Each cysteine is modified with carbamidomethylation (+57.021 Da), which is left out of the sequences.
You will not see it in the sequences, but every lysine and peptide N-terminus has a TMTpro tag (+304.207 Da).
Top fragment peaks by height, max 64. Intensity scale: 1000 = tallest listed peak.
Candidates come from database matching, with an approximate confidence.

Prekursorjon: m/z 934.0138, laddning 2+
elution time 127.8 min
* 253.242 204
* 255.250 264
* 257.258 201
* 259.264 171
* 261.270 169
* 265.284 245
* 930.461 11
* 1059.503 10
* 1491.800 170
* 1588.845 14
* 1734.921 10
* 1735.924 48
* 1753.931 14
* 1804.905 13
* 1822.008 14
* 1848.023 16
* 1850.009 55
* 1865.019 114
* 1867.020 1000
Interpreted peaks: 930.461 b5 | 1059.503 b6 +E | 1491.800 b7 +K | 1588.845 b8 +P | 1735.924 b9 +F | 1867.020 parent
Possible identities:
1) SNYNFEKPFL | strong
Modifications: only the fixed ones; Explained intensity: 46%; Cleavage: one end was not made by the enzyme

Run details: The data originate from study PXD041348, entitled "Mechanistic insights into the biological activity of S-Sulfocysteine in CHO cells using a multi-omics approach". Origin (species): Cricetulus griseus. Recorded for this sample: run type: fraction series; strain: CHO-K1 GS; material: cells; extract: tryptic peptides, high pH reversed-phase fraction; fraction: fraction 3. Digestion of the proteins employed trypsin. Acquisition was done on timsTOF Pro.